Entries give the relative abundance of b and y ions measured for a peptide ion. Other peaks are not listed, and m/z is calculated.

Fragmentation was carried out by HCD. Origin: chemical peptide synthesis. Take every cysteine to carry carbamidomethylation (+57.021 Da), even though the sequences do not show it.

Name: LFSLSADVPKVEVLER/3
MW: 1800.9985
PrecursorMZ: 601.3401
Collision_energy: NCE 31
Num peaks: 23
175.119 61 y1
261.160 211 b2
304.162 13 y2
348.192 78 b3
417.246 17 y3
436.764 14 y7++
485.290 232 y8++
516.314 59 y4
534.824 87 y9++
592.338 46 y10++
627.856 112 y11++
645.357 92 y5
671.372 436 y12++
727.914 182 y13++
744.425 101 y6
771.430 999 y14++
844.965 217 y15++
872.520 59 y7
969.573 836 y8
1068.641 86 y9
1183.668 73 y10
1254.705 37 y11
1341.737 55 y12

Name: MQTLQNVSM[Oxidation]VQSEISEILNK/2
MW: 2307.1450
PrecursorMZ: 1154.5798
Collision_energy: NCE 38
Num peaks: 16
147.113 232 y1
260.106 999 b2
261.156 712 y2
361.154 887 b3
374.240 565 y3
474.238 127 b4
487.324 365 y4
602.297 59 b5
616.366 150 y5
703.398 462 y6
815.408 56 b7
816.483 185 y7
945.525 49 y8
1032.557 181 y9
1160.616 60 y10
1259.684 86 y11

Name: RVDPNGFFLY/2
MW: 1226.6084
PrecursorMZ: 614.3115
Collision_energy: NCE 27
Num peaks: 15
182.081 254 y1
291.653 5 b5++
295.165 236 y2
320.164 29 b6++
371.204 92 b3
393.698 123 b7++
442.234 25 y3
467.233 103 b8++
523.775 37 b9++
582.299 20 b5
639.321 171 b6
786.389 577 b7
857.419 10 y7
933.458 999 b8
1046.542 329 b9

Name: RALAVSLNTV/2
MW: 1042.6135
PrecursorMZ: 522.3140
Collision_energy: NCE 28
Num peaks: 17
118.086 69 y1
219.134 411 y2
299.687 42 b6++
333.177 65 y3
341.230 41 b3
356.229 27 b7++
412.267 102 b4
413.251 46 b8++
446.261 16 y4
463.775 454 b9++
511.335 627 b5
533.293 18 y5
598.367 579 b6
632.361 5 y6
711.451 894 b7
825.494 999 b8
926.542 144 b9

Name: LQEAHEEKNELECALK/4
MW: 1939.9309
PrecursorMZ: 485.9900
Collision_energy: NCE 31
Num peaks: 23
147.113 999 y1
242.150 431 b2
260.197 208 y2
290.148 170 b5++
331.234 104 y3
484.232 143 b12+++
491.265 473 y4
500.577 310 y12+++
524.256 385 y13+++
561.254 820 b14+++
567.270 580 y14+++
598.949 413 b15+++
609.956 489 y15+++
617.311 161 y10++
620.307 873 y5
681.832 218 y11++
733.391 582 y6
750.362 223 y12++
785.880 181 y13++
837.374 138 b7
841.378 123 b14++
862.434 250 y7
976.477 118 y8

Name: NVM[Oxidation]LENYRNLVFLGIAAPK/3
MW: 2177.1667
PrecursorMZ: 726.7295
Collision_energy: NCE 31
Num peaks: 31
147.113 83 y1
214.119 411 b2
244.166 749 y2
315.203 192 y3
361.154 325 b3
386.240 138 y4
474.238 52 b4
499.324 55 y5
518.748 46 b8++
556.345 382 y6
575.769 188 b9++
603.281 36 b5
632.311 202 b10++
649.901 34 y12++
669.429 200 y7
681.845 61 b11++
731.432 78 y13++
755.380 13 b12++
788.454 185 y14++
816.498 519 y8
840.432 21 b14++
852.975 411 y15++
909.517 613 y16++
915.566 152 y9
983.035 999 y17++
1032.569 23 y18++
1036.488 13 b8
1142.693 20 y11
1150.531 58 b9
1263.615 31 b10
1362.683 35 b11

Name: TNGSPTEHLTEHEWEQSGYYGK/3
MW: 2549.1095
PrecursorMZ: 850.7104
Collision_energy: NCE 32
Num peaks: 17
147.113 199 y1
204.134 814 y2
216.098 985 b2
273.119 723 b3
360.151 295 b4
367.198 894 y3
587.282 277 y5
674.314 533 y6
802.373 340 y7
932.418 598 y15++
996.940 183 y16++
1095.990 999 y18++
1117.495 693 y9
1139.506 192 y19++
1168.017 316 y20++
1246.537 359 y10
1383.596 239 y11

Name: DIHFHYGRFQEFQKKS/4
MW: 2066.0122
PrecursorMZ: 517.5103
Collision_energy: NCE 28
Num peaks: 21
106.050 276 y1
229.118 146 b2
234.145 127 y2
319.187 63 y5++
325.656 105 b5++
366.177 120 b3
407.188 30 b6++
477.558 52 b11+++
513.246 742 b4
513.749 165 b8++
518.932 71 y12+++
567.955 298 y13+++
613.641 999 y14+++
627.833 104 y10++
651.336 72 y15+++
654.664 165 b15+++
709.365 208 y11++
715.834 135 b11++
777.894 50 y12++
789.368 54 b12++
853.397 79 b13++

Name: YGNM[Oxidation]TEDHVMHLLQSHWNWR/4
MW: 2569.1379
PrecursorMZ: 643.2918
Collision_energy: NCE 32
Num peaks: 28
175.119 916 y1
221.092 637 b2
335.135 330 b3
399.693 468 y5++
443.209 182 y6++
459.571 303 y10+++
475.241 388 y3
507.239 578 y7++
563.781 539 y8++
581.960 260 y13+++
620.302 465 y14+++
620.323 465 y9++
661.320 999 y4
663.316 346 y15+++
688.852 527 y10++
696.999 472 y16+++
746.011 344 y17+++
754.372 566 y11++
784.025 270 y18+++
798.379 576 y5
803.032 653 y19+++
803.907 272 y12++
872.436 375 y13++
885.411 622 y6
1013.470 609 y7
1044.995 252 y16++
1126.554 517 y8
1239.638 165 y9

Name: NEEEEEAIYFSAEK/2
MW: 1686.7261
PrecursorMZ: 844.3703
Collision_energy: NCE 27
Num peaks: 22
147.113 64 y1
244.093 824 b2
276.155 82 y2
347.193 142 y3
373.135 516 b3
434.225 429 y4
502.178 205 b4
581.293 424 y5
631.221 115 b5
722.828 10 y12++
744.356 999 y6
760.263 80 b6
831.300 156 b7
857.440 475 y7
928.477 591 y8
944.384 72 b8
1057.520 487 y9
1107.448 29 b9
1186.563 560 y10
1254.516 7 b10
1315.605 555 y11
1444.648 530 y12

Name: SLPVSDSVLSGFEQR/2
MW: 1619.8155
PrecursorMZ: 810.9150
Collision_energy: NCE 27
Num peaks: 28
175.119 16 y1
201.123 37 b2
298.176 52 b3
303.178 40 y2
397.245 22 b4
432.220 34 y3
484.277 6 b5
579.289 24 y4
599.304 8 b6
612.796 4 y11++
636.310 136 y5
662.331 5 y12++
686.336 9 b7
710.857 999 y13++
723.342 218 y6
767.399 39 y14++
785.404 32 b8
836.426 216 y7
898.488 5 b9
935.495 52 y8
985.520 4 b10
1022.527 63 y9
1042.542 1 b11
1137.553 56 y10
1189.610 1 b12
1224.585 202 y11
1323.654 31 y12
1420.707 58 y13

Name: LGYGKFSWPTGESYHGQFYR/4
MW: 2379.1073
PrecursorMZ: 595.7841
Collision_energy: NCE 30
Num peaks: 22
171.113 299 b2
175.119 136 y1
391.198 46 b4
404.198 183 y6++
481.221 592 y12+++
485.251 65 y3
485.730 41 y7++
529.246 131 y8++
622.278 344 y10++
670.331 430 y5
672.802 503 y11++
682.987 68 y17+++
721.328 999 y12++
737.341 70 y18+++
753.393 142 b7
756.348 151 y19+++
807.390 274 y6
931.418 64 y15++
939.472 249 b8
1057.485 126 y8
1243.549 46 y10
1344.597 40 y11